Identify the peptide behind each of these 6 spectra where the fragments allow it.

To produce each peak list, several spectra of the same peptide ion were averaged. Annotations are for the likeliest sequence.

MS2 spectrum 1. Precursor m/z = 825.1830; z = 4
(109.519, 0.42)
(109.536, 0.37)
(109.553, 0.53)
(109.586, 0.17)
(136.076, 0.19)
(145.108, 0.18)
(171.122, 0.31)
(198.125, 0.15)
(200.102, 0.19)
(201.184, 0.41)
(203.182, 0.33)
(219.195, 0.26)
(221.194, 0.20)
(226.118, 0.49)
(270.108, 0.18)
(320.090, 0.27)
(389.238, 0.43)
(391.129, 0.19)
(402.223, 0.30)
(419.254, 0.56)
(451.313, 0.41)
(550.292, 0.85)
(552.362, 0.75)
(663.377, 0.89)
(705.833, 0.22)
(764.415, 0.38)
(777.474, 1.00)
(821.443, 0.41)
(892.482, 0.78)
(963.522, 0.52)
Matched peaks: 198.125 int(PQ-CO), 200.102 int(AQ), 226.118 int(PQ), 270.108 int(DGP), 320.090 int(M[+15.9949]DG), 389.238 y(4)²⁺, 391.129 int(QM[+15.9949]D), 419.254 b(1), 451.313 y(1), 550.292 b(2), 552.362 y(2), 663.377 b(3), 764.415 b(4), 777.474 y(4), 821.443 b(5), 892.482 b(6), 963.522 b(7)
Sequences that fit:
1. [+304.2054]-NMITGAAQM[+15.9949]DGAILVVSGADGPMPQTK[+304.2054], probability 65%
2. [+304.2054]-NMITGAAQMDGAILVVSGADGPM[+15.9949]PQTK[+304.2054], probability 25%
Protein's organism: Arabidopsis thaliana

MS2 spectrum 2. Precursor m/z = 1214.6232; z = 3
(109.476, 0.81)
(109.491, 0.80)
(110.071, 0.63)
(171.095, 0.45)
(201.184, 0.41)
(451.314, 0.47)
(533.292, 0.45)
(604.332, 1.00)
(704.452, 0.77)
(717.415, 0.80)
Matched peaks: 110.071 Imm-H, 451.314 y(1), 533.292 b(2), 604.332 b(3), 704.452 y(4), 717.415 b(4)
Sequences that fit:
1. [+304.2054]-NNAIVC[+57.0215]NIGHFDNEIDMLGLETYPGVK[+304.2054], probability 60%
2. other, probability 40%

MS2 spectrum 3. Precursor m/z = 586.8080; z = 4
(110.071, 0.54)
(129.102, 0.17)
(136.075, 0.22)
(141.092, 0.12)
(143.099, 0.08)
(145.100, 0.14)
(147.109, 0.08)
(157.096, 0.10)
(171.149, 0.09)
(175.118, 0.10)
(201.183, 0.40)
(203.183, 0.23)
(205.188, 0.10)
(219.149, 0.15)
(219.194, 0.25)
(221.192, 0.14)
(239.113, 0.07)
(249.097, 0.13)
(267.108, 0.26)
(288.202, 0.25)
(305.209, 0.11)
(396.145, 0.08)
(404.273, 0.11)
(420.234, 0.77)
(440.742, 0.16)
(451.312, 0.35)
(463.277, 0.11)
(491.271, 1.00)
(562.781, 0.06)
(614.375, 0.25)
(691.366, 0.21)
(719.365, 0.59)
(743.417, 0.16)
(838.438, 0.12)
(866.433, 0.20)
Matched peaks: 110.071 Imm-H, 129.102 int(VG-CO), 136.075 Imm-Y, 157.096 int(VG), 239.113 int(EH-CO), 249.097 int(EH-H2O), 267.108 int(EH), 305.209 whole tag, 396.145 int(EHE), 420.234 b(1), 440.742 y(4)²⁺, 451.312 y(1), 463.277 a(2), 491.271 b(2), 562.781 y(6)²⁺, 614.375 y(2), 691.366 a(4), 719.365 b(4), 743.417 y(3), 838.438 a(5), 866.433 b(5)
Sequences that fit:
1. [+304.2054]-DAPMFVVGVN[+0.9840]EHEYK[+304.2054], probability 99%
PTMs: an iTRAQ 8-plex tag on the N-terminus, deamidation on N10 and an iTRAQ 8-plex tag on K15
Theoretical neutral mass: 2343.2030 Da
Share of listed intensity explained: 72%
Bonds covered: 9 of 14
Order taken from the database: P3-M4, V6-V9, N10-E11

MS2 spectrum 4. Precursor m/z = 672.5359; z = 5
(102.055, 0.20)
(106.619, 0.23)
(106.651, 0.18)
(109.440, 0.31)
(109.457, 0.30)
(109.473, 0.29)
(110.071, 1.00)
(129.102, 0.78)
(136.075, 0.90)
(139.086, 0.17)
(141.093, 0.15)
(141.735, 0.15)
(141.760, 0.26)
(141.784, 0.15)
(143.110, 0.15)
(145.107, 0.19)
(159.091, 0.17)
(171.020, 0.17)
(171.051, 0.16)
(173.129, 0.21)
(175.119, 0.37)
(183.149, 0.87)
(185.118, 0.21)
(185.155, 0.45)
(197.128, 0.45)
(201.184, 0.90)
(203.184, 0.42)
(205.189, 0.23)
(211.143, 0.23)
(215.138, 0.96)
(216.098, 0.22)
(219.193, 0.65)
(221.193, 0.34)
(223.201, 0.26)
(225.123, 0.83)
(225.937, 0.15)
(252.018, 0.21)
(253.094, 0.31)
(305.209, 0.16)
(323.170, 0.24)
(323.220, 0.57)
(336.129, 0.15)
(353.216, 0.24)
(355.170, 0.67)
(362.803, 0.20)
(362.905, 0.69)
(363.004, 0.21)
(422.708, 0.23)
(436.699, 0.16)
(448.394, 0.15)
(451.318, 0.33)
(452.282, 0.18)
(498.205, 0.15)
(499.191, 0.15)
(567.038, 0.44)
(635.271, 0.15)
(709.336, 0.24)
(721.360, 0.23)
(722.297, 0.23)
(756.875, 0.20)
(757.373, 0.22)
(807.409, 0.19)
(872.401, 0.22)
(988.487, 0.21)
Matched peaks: 102.055 Imm-E, 110.071 Imm-H, 136.075 Imm-Y, 175.119 y(1), 305.209 whole tag, 498.205 y(3), 635.271 y(4), 722.297 y(5), 757.373 y(13)²⁺
Sequences that fit:
1. [+304.2054]-ELGVPIVM[+15.9949]HDYLTGGFTANTSLSHYC[+57.0215]R, probability 60%
2. other, probability 40%

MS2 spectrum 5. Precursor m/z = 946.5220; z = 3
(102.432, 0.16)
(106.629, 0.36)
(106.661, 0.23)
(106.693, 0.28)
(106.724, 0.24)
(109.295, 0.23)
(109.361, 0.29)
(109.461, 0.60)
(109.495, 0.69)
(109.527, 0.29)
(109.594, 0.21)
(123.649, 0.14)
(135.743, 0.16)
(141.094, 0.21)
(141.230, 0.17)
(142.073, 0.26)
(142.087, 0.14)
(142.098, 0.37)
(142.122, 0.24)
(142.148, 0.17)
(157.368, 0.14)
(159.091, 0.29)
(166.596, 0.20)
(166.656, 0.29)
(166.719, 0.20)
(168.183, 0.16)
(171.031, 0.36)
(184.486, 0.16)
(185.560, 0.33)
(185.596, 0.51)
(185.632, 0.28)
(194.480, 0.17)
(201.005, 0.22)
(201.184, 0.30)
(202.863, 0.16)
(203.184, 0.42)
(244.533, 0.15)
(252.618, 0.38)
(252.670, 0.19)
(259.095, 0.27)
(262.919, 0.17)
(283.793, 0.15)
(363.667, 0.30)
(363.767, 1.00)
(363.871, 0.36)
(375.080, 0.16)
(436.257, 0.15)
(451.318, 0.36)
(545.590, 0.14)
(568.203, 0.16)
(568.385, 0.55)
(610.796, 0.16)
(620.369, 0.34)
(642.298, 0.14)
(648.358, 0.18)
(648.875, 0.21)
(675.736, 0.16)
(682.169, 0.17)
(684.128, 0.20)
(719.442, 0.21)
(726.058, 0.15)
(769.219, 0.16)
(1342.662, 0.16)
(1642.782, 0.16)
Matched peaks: 159.091 Imm-W, 436.257 b(1), 451.318 y(1), 620.369 b(3), 719.442 b(4)
Sequences that fit:
1. [+304.2054]-MLAVLEQNILW[+15.9949]VNPDC[+57.0215]GLK[+304.2054], probability 60%
2. other, probability 40%

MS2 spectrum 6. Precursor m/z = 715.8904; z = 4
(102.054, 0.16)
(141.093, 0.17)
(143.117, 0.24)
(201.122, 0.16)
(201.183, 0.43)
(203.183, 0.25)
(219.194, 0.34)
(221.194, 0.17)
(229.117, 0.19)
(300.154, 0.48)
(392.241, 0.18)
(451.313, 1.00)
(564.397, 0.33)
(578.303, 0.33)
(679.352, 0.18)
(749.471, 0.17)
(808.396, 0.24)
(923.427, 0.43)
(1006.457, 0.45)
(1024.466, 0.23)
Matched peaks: 102.054 Imm-E, 201.122 int(LS), 229.117 int(DL), 300.154 int(IAD), 392.241 b(1), 451.313 y(1), 564.397 y(2), 578.303 b(3), 679.352 b(4), 749.471 y(4), 808.396 b(5), 923.427 b(6), 1006.457 b(7)-H2O, 1024.466 b(7)
Sequences that fit:
1. [+304.2054]-SGETEDTFIADLAVGLSTGQIK[+304.2054], probability 90%
PTMs: an iTRAQ 8-plex tag on the N-terminus and an iTRAQ 8-plex tag on K22
Theoretical neutral mass: 2859.5327 Da
Share of listed intensity explained: 74%
Bonds covered: 9 of 21
Protein's organism: Arabidopsis thaliana
Order taken from the database: G2-E3, F8-T18, G19-Q20

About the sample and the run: Material from Arabidopsis thaliana was analysed. Which fragmentation method? HCD.